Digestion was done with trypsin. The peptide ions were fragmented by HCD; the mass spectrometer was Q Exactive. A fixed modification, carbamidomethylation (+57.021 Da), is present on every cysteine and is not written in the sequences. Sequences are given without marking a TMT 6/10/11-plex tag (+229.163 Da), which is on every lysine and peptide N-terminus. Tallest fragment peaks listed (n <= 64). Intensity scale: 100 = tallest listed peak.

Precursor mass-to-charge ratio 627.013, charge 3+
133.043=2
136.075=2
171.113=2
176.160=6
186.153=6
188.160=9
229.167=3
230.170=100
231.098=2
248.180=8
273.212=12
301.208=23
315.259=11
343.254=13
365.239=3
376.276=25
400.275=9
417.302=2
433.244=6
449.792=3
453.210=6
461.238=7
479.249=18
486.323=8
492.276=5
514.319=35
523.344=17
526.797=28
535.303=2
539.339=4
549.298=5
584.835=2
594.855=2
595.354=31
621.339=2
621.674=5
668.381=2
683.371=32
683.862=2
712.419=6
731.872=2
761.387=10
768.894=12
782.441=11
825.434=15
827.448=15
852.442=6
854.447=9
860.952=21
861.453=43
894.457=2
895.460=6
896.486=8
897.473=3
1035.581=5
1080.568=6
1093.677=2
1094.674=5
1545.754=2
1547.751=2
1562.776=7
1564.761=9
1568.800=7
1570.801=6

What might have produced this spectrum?
LGNPTDRNVCFK
Posterior probability: 0.99

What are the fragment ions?
C(cam) immonium: 133.043
intact tag: 230.170
a1: 315.259
b1: 343.254
y1: 376.276
b2: 400.275
a3: 486.323
b7^2+: 492.276
b3: 514.319
y2: 523.344
y6^2+: 526.797
b8^2+: 549.298
parent-NH3^3+: 621.339
y3: 683.371
b5: 712.419
y10-NH3^2+: 731.872
y11^2+: 768.894
y4: 782.441
b6: 827.448
y5: 896.486
b8-NH3: 1080.568

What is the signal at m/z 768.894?
The identity of the m/z 768.894 peak is y11^2+: the last 11 residues (GNPTDRNVCFK), charge 2+.